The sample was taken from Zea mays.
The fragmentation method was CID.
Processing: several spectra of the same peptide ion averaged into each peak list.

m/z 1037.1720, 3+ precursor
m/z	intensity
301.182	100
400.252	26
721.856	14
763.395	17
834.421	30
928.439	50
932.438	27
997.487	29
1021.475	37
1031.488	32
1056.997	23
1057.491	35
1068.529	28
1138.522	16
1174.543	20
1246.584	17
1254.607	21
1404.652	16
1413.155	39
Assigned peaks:
301.182: y3
400.252: y4
721.856: b14(2+)
763.395: y7
834.421: y8
928.439: b18(2+)
932.438: y17(2+)
997.487: y9
1021.475: b19(2+)
1031.488: precursor-NH3(3+)
1056.997: b20(2+)
1057.491: b20(2+) M+1
1068.529: y10
1138.522: b21(2+)
1246.584: b12
1254.607: y11
1413.155: y26-NH3(2+)
Assignment: GPLENLADHLADPVNNNAWAYATN(+0.98)FVPGK - 0.45; alternatively GPLENLADHIADPVNNNAWAYATN(+0.98)FVPGK - 0.45
The sequence fits with Ile and with Leu.